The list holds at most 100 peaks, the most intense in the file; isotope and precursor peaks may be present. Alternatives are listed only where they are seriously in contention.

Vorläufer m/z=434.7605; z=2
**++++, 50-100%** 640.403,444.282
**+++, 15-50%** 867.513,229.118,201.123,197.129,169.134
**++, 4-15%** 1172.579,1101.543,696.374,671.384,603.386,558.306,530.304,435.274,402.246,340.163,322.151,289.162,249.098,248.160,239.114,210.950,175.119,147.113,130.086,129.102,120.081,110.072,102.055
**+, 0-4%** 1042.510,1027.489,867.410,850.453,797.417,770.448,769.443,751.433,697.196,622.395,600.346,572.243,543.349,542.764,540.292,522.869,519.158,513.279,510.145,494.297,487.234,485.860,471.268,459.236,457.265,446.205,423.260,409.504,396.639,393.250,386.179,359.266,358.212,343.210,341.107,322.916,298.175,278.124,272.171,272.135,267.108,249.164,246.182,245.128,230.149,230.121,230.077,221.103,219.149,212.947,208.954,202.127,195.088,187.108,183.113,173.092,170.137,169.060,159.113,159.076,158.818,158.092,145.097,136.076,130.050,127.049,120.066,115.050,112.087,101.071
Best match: VEPVPVTK
How sure: 0.99
Mods: none
Chemical formula: C40H69N9O12
Error: -0.1 ppm
Intensity explained: 59%
Backbone bonds with an ion: 6 of 7
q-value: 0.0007
Protein match: Kinectin (KTN1, Q86UP2)
Protein positions: 143-150
Observed mass: 867.506 Da
Residues whose order the peaks leave open: P5-V6
Fragment annotation: 102.055 -> immonium E, 129.102 -> y1-18, 130.086 -> y1-17, 147.113 -> y1, 169.134 -> int PV-28, 170.137 -> int PV-28+i, 197.129 -> int PV, 201.123 -> a2, 202.127 -> a2+i, 229.118 -> b2, 230.121 -> b2+i, 230.149 -> y2-18, 248.160 -> y2, 249.164 -> y2+i, 298.175 -> a3, 393.250 -> int PVPV, 444.282 -> y4, 494.297 -> int PVPVT, 543.349 -> y5, 622.395 -> y6-18, 640.403 -> y6, 751.433 -> y7-18, 769.443 -> y7

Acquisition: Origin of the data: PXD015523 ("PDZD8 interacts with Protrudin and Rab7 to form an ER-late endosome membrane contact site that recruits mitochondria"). The sample analysed here came from Homo sapiens. Sample details: strain: HCT116; material: cells; treatment: DSP crosslinking; extract: immunoprecipitation, on-bead tryptic digest. The peptides come from proteins digested with trypsin. Note that the instrument was Q Exactive Plus. Peaks come from MaxQuant's processed lists, in which most multiply charged fragments are given as 1+.